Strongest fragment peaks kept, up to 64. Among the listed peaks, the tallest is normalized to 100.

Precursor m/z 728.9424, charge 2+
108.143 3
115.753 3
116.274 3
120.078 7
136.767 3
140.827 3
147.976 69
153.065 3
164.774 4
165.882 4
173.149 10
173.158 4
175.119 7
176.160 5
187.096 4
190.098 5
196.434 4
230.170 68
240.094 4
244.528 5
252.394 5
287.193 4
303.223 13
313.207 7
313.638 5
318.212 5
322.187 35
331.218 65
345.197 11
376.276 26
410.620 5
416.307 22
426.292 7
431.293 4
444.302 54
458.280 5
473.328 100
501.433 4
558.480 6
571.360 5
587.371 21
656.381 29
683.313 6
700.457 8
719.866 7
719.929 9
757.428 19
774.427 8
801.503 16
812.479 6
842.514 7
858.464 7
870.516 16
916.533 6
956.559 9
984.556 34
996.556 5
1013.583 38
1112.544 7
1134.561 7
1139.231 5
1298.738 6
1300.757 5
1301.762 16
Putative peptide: (+229.16)-TLPDTLNPK(+229.16)
Est. probability: 99%
Modified residues: a TMT 6/10/11-plex tag on the N-terminus and a TMT 6/10/11-plex tag on K9; Monoisotopic mass: 1455.8703 Da; Cleavages seen: 8 of 8; From protein: Intersectin 2 (ITSN2, A0A8C0RYE9); Protein positions: 1627-1635; Organism: Canis lupus; Neutral mass: 1455.870 Da
Peak annotations:
230.170,tag ion
303.223,a1
331.218,b1
376.276,y1
416.307,a2
426.292,b2-H2O
444.302,b2
473.328,y2
587.371,y3
656.381,b4
700.457,y4
757.428,b5
801.503,y5
842.514,a6
870.516,b6
916.533,y6
956.559,a7
984.556,b7
996.556,y7-NH3
1013.583,y7

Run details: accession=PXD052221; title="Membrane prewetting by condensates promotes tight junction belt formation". Sample: Canis lupus familiaris. Digest: trypsin. These spectra were measured on Orbitrap Fusion Lumos.